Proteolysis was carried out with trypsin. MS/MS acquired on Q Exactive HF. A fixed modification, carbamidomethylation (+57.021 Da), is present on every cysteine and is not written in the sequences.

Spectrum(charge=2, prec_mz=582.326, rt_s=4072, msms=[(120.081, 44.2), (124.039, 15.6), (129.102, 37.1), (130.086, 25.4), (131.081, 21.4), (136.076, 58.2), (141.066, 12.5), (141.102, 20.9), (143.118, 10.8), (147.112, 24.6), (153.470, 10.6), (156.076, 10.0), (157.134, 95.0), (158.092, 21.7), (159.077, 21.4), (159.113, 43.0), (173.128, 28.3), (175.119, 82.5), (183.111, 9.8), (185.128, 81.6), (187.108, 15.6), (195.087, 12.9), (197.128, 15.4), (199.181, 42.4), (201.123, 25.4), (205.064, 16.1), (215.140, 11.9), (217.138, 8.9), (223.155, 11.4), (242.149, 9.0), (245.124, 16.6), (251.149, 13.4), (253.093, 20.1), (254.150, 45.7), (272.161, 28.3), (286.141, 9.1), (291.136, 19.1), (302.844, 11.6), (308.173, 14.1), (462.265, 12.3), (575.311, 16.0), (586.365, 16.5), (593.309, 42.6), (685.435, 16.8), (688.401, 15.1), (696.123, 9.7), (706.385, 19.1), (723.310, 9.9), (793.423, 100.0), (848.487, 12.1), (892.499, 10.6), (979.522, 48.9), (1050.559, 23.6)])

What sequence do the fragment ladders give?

The precursor m/z of 582.326 at charge 2+ translates to a neutral mass of 1162.637 Da.

y ladder, read from the C-terminal end, beginning with water plus a proton (19.018):
y1 175.119: +156.101 = R
y? 462.265: +287.146 = possibly M + R, or T + W (order not shown)
y? 593.309: +131.044 = M
y? 706.385: +113.076 = L/I
y? 793.423: +87.038 = S
y? 892.499: +99.076 = V
y? 979.522: +87.023 = S
y? 1050.559: +71.037 = A
From the last y ion to the whole peptide (MH+): 113.09 = L/I

The b series is read from the N-terminus and starts from a proton (1.007):
b2 185.128: +184.121 = possibly A + L/I (order not shown)
b3 272.161: +87.033 = S

These steps get as far as LASVSLM[287.146 Da]R, leaving the gaps open. L = Leu or Ile.

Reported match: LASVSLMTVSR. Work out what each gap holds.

TVS weighs 287.148, for the gap of 287.146.
Calculated mass 1162.638 Da; observed 1162.637 Da.

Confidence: very high
Interpreted peaks: [(175.119, "y1"), (462.265, "y4"), (593.309, "y5"), (706.385, "y6"), (793.423, "y7"), (892.499, "y8"), (979.522, "y9"), (1050.559, "y10"), (185.128, "b2"), (272.161, "b3"), (158.092, "y1-NH3"), (245.124, "y2-NH3"), (254.150, "b3-H2O"), (157.134, "a2"), (131.081, "int. AS-CO"), (141.066, "int. AS-H2O"), (159.077, "int. AS"), (159.113, "int. SV-CO"), (173.128, "int. SL-CO"), (183.111, "int. SL-H2O"), (187.108, "int. SV"), (201.123, "int. SL")]